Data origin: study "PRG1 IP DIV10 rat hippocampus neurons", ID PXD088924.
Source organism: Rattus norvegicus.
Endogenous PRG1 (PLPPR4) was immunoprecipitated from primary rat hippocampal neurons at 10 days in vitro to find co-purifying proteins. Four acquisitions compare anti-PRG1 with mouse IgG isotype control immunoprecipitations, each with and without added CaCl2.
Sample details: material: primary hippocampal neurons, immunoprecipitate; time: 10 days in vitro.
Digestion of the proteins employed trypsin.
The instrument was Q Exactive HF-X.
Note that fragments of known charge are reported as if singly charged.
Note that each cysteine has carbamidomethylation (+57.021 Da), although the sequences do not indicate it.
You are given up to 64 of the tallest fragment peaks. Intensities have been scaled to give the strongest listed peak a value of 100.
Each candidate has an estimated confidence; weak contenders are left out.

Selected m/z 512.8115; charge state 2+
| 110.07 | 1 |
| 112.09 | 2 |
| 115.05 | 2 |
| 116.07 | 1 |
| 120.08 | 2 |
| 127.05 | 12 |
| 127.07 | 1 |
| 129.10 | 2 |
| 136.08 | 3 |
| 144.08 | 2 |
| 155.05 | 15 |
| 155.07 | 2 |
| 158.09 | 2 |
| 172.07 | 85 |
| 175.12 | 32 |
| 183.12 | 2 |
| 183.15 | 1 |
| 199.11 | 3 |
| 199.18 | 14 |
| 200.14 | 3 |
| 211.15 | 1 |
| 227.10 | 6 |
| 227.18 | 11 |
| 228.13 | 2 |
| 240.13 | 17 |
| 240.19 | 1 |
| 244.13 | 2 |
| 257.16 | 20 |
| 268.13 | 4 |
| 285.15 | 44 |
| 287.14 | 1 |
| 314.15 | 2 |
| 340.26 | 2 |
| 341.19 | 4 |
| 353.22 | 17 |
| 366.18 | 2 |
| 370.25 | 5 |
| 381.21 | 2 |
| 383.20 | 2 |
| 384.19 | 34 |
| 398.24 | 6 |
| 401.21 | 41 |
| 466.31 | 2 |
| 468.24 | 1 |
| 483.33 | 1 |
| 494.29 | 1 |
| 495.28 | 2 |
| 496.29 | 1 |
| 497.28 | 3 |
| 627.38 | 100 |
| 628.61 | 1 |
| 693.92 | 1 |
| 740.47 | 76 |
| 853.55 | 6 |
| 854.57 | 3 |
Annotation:
y(1): 175.12
y(3): 401.21
y(5): 627.38
y(6): 740.47
y(7): 853.55
b(2): 172.07
b(3): 285.15
b(4): 398.24
y(1)-NH3: 158.09
y(2)-NH3: 287.14
y(3)-H2O: 383.20
y(3)-NH3: 384.19
y(4)-H2O: 496.29
b(2)-NH3: 155.05
b(3)-NH3: 268.13
b(4)-NH3: 381.21
a(2): 144.08
a(3): 257.16
a(4): 370.25
int II-CO: 199.18
int IP: 211.15
int PE: 227.10
int II: 227.18
int NI: 228.13
imm R-NH3: 112.09
Call: GNIILIPER
How sure: 0.99
Next best: -
Calculated mass: 1023.6077 Da; Precursor error: +0.7 ppm; Matched intensity: 84%; Bond coverage: 5 of 8; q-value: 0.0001; Species: Rattus norvegicus; Precursor neutral mass: 1023.608 Da